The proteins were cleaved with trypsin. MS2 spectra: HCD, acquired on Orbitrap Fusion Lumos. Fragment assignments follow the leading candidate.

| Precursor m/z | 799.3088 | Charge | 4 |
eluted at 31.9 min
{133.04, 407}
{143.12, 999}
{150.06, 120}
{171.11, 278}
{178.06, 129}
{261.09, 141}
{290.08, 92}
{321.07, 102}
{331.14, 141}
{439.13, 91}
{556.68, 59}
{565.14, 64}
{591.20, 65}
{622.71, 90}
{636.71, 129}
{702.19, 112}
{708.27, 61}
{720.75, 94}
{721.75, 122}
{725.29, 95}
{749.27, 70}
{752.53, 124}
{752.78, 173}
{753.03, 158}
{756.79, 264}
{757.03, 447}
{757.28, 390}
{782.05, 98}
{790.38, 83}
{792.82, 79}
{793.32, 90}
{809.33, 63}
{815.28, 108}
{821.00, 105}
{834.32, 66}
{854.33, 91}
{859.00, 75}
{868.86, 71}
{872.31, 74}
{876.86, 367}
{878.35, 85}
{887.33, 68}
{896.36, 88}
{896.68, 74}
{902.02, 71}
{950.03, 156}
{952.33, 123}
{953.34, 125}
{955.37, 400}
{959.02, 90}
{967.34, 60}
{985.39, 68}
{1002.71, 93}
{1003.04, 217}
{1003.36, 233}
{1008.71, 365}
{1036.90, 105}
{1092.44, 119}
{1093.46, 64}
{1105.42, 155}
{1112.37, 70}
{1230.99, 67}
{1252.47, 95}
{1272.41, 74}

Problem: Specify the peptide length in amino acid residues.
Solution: It has 26 residues.

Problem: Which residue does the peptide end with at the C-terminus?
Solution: M = methionine.

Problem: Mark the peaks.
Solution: 150.06: y1 +M | 439.13: y3 +C(cam)E | 725.29: y6 +KGT | 854.33: y7 +E | 955.37: y8 +T | 1092.44: y9 +H | 1252.47: y10 +C(cam) | 792.82: y13²⁺ +GFQ | 876.86: y15²⁺ +PA | 1036.90: y17²⁺ +C(cam)C(cam) | 1105.42: y18²⁺ +H | 859.00: y21³⁺ +DHI | 902.02: y22³⁺ +E | 1008.71: y24³⁺ +C(cam)C(cam) | 756.79: y24⁴⁺ | 171.11: b2 +AV | 331.14: b3 +C(cam) | 872.31: b7 | 985.39: b8 +I | 721.75: b11²⁺ +HC(cam)C(cam) | 834.32: b14²⁺ +PAG | 261.09: y2-H2O | 708.27: y6-NH3 | 143.12: a2 | 290.08: int(C(cam)E) | 321.07: int(C(cam)C(cam)) | 565.14: int(C(cam)C(cam)ED) | 133.04: C(cam) immonium | 757.03: y24⁴⁺ iso1 | 757.28: y24⁴⁺ iso2 | 793.32: y13²⁺ iso1

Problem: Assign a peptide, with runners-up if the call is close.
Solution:
1) AVC(cam)C(cam)EDHIHC(cam)C(cam)PAGFQC(cam)HTEKGTC(cam)EM (99%)